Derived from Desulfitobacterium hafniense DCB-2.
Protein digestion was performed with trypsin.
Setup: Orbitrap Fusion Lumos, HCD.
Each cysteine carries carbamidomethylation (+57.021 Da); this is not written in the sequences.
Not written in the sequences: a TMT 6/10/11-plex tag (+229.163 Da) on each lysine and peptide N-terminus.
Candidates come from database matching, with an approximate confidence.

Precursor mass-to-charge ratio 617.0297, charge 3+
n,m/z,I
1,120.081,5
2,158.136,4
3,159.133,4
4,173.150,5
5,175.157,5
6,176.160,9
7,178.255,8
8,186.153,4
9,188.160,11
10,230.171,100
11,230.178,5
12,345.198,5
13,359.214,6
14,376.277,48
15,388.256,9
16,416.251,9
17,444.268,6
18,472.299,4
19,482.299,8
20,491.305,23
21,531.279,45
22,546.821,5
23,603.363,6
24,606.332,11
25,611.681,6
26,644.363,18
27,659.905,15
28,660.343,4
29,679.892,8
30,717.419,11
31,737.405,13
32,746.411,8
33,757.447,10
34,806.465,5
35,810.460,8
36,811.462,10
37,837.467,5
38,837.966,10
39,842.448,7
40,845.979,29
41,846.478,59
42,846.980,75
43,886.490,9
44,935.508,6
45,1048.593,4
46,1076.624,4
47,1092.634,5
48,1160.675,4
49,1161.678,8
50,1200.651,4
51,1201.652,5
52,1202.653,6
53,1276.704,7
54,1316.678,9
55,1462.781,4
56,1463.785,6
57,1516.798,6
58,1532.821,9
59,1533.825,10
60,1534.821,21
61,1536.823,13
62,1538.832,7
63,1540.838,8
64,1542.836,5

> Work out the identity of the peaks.
y1+ 376.277, y2+ 491.305, y3+ 606.332, y4++ 482.299, y5+ 1092.634, y5++ 546.821, y6++ 603.363, y7++ 659.905, y8++ 717.419, b1+ 416.251, b2+ 531.279, b3+ 644.363, b4+ 757.447, b5+ 886.490, b7++ 679.892, b8++ 737.405, a1+ 388.256, cleaved tag 230.171

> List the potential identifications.
1. WDLIEKDDK (confidence 0.99)

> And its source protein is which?
GTPase Der (der, B8G2P9), residues 297 to 305.

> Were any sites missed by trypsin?
The sequence shows 1: after K6.